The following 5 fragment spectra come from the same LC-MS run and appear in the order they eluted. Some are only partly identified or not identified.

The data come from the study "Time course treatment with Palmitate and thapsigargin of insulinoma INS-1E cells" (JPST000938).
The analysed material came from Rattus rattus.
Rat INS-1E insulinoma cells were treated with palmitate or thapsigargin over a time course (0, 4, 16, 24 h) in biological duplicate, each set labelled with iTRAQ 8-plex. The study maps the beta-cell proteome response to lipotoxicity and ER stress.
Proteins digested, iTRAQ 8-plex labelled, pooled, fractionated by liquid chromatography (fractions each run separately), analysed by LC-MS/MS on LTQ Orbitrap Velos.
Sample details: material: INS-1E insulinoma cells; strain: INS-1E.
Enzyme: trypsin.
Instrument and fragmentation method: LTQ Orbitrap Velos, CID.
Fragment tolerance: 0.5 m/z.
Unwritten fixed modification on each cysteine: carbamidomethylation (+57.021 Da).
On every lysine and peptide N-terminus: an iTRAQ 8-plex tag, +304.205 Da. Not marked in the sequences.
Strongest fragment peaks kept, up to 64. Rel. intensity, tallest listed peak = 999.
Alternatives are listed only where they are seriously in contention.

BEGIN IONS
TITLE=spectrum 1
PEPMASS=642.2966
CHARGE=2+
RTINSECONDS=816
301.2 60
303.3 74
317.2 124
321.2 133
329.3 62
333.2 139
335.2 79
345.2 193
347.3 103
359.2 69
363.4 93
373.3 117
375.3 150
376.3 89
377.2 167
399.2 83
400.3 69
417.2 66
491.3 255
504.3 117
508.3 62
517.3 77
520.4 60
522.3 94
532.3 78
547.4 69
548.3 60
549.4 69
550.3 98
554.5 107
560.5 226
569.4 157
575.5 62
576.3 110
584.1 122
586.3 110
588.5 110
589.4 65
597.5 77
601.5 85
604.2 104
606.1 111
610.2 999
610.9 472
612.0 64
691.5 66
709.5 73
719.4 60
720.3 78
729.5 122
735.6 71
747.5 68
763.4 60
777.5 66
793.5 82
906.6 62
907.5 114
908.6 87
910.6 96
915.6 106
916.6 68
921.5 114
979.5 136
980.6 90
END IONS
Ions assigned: nothing assigned
Leading candidate: unassigned

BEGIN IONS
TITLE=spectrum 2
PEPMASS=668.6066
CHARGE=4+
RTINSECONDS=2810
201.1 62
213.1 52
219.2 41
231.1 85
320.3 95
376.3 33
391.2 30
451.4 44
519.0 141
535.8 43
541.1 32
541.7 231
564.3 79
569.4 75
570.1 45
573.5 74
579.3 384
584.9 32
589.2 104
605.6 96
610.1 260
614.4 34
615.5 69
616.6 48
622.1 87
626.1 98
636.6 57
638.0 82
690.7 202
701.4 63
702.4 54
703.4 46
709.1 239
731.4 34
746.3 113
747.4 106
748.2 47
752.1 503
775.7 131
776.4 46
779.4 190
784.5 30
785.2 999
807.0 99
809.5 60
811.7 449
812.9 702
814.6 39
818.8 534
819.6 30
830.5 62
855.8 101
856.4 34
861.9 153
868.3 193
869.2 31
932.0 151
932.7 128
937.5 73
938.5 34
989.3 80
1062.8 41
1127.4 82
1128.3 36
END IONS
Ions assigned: y2 = 219.2, y3 = 320.3, b1 = 376.3, b4++ = 519.0, b5++ = 569.4, b6++ = 626.1, b7++ = 690.7, b9++ = 811.7, b10++ = 868.3, b11++ = 932.0, b12++ = 989.3, b13++ = 1062.8, b14++ = 1127.4, y2-H2O = 201.1
Leading candidate: AKEVTLENQLQNM(+15.99)EVTEA
Estimated confidence: firm
PTMs: oxidation on M13

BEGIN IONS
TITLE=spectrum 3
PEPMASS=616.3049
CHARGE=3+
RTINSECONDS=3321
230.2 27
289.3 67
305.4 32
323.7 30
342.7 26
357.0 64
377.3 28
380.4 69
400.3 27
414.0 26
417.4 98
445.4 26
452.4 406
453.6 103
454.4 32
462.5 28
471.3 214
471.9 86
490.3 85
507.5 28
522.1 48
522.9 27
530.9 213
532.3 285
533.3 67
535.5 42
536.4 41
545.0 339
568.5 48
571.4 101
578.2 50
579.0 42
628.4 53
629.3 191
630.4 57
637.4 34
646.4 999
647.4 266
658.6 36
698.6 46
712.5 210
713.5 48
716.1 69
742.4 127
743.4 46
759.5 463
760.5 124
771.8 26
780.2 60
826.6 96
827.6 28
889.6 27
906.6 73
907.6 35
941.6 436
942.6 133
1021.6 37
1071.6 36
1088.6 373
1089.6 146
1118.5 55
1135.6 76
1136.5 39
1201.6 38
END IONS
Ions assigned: y2 = 289.3, y3 = 417.4, y4 = 532.3, y5 = 646.4, y5++ = 323.7, y6 = 759.5, y6++ = 380.4, y7 = 906.6, y7++ = 453.6, y8 = 1021.6, y9 = 1135.6, y9++ = 568.5, y11++ = 698.6, b1 = 452.4, b3 = 712.5, b4 = 826.6, b5 = 941.6, b5++ = 471.3, b6 = 1088.6, b6++ = 545.0, b8++ = 658.6, b9++ = 716.1, b10++ = 780.2, y3-NH3 = 400.3, y5-H2O = 628.4, y5-NH3 = 629.3, y6-NH3 = 742.4, y7-NH3 = 889.6, b6-NH3 = 1071.6, a2 = 571.4, y4 isotope = 533.3, y5-NH3 isotope = 630.4, y5 isotope = 647.4, b3 isotope = 713.5, y6-NH3 isotope = 743.4, y6 isotope = 760.5, b4 isotope = 827.6, y7 isotope = 907.6, b5 isotope = 942.6, b6 isotope = 1089.6, y9 isotope = 1136.5
Leading candidate: M(+15.99)FLNDFLNDQNR
Estimated confidence: firm
PTMs: oxidation on M1

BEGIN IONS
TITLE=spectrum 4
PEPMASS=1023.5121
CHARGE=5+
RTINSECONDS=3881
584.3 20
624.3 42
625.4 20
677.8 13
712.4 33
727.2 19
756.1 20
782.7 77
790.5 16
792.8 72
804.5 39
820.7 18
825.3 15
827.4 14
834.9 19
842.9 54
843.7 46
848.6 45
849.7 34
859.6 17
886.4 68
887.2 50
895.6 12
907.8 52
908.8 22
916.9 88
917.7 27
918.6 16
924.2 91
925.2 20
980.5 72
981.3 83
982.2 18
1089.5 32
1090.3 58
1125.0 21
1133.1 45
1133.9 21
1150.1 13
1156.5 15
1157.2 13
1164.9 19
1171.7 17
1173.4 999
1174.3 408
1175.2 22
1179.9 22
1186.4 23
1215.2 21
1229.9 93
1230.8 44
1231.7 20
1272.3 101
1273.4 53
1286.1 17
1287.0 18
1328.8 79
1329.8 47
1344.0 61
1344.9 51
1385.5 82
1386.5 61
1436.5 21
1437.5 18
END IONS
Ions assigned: y18++ = 1173.4, y19++ = 1229.9, y21++ = 1344.0, b3 = 624.3, b13++ = 842.9, b14++ = 916.9, b15++ = 980.5, b18++ = 1133.1, b20++ = 1272.3, b21++ = 1328.8, b22++ = 1385.5, b3 isotope = 625.4
Leading candidate: GFDPSSPVLHELTFQAM(+15.99)SYDLLPIENDVYKYETSGIGEAR
Estimated confidence: good
PTMs: oxidation on M17

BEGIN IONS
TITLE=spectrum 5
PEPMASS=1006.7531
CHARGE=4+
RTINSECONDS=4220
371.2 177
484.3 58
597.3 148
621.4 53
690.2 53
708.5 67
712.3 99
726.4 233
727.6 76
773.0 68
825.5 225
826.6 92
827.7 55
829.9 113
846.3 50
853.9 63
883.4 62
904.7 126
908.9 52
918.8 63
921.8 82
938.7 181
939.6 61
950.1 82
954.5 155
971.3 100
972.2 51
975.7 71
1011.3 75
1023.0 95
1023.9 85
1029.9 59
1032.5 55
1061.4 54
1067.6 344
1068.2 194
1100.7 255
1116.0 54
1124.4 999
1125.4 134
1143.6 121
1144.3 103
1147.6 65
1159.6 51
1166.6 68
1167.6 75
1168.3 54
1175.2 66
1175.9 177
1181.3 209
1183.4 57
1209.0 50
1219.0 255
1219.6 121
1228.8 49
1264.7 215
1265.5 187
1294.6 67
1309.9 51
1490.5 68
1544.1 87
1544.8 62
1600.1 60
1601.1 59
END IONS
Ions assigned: nothing assigned
Leading candidate: unknown